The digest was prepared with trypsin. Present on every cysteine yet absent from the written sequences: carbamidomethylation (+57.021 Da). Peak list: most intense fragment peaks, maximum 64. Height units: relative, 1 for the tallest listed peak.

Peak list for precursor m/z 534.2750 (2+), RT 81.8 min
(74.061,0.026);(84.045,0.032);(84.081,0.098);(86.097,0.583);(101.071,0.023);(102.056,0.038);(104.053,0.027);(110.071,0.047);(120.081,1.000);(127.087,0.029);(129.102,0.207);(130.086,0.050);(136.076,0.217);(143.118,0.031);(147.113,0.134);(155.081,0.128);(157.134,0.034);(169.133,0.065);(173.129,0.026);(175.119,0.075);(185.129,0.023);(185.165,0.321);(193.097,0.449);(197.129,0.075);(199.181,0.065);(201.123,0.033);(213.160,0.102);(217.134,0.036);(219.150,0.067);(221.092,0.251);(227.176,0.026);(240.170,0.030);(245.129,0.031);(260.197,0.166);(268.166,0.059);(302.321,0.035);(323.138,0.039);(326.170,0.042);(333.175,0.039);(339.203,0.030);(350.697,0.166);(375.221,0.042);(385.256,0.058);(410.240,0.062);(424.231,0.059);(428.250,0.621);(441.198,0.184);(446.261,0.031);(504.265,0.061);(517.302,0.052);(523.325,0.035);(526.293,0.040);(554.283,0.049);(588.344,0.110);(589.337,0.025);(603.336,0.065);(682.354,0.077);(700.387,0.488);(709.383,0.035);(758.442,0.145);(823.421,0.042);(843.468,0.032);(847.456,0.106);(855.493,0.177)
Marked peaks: 147.113 y1 +K, 260.197 y2 +L, 375.221 y3 +D, 504.265 y4 +E, 603.336 y5 +V, 700.387 y6 +P, 350.697 y6^2, 847.456 y7 +F, 424.231 y7^2, 221.092 b2 +GY, 129.102 y1-18, 130.086 y1-17, 193.097 a2, 169.133 internal-PV-28, 197.129 internal-PV, 217.134 internal-FP-28, 245.129 internal-FP, 326.170 internal-PVE, 441.198 internal-PVED, 554.283 internal-PVEDL, 84.045 imm. E-18, 84.081 imm. K-17, 86.097 imm. L/I, 102.056 imm. E, 120.081 imm. F, 136.076 imm. Y
Possible sequences:
1) GYFPVEDLK (99%)
Modified residues: none
Molecular formula: C51H74N10O15
Monoisotopic mass: 1066.5335 Da
Precursor mass error: +1.8 ppm
Intensity explained: 62%
Backbone bonds with an ion: 7 of 8
Measured neutral mass: 1066.535 Da
Order not fixed by the main ion series: G1-Y2